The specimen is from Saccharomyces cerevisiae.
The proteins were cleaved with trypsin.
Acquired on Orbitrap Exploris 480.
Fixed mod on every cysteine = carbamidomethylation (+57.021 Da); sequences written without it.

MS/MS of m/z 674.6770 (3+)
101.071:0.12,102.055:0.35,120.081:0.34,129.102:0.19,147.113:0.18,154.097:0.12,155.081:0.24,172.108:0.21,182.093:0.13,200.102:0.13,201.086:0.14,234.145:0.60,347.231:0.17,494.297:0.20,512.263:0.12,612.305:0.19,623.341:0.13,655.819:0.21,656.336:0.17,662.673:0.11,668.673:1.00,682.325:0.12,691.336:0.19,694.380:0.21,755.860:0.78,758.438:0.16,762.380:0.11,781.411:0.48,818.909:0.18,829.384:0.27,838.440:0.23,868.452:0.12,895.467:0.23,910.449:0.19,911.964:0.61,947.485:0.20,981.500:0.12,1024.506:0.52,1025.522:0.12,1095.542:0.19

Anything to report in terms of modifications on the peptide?
No.

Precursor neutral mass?
2021.009 Da; that is (m/z − 1.00728) times 3.

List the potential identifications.
QASVIRAEGEAESAEFISK, probability 99%

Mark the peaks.
101.07: a(1), 102.06: immonium E, 120.08: immonium F, 129.10: y(1)-H2O, 147.11: y(1), 172.11: a(2), 182.09: b(2)-H2O, 200.10: b(2), 201.09: int. AE, 234.15: y(2), 347.23: y(3), 494.30: y(4), 512.26: b(10)-H2O++, 612.31: b(12)-H2O++, 623.34: y(5), 655.82: b(13)-H2O++, 668.67: p-H2O+++, 691.34: b(14)-H2O++, 694.38: y(6), 755.86: b(15)-H2O++, 762.38: y(14)++, 781.41: y(7), 818.91: y(15)++, 829.38: b(16)-H2O++, 838.44: b(8)-NH3, 868.45: y(16)++, 895.47: b(9)-NH3, 910.45: y(8), 911.96: y(17)++, 947.49: y(18)++, 981.50: y(9), 1024.51: b(10)-NH3, 1095.54: b(11)-NH3

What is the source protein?
Prohibitin-1 (PHB1, P40961), residues 210 to 228.

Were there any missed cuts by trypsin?
Uncut after R6; total 1.

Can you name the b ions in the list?
b2.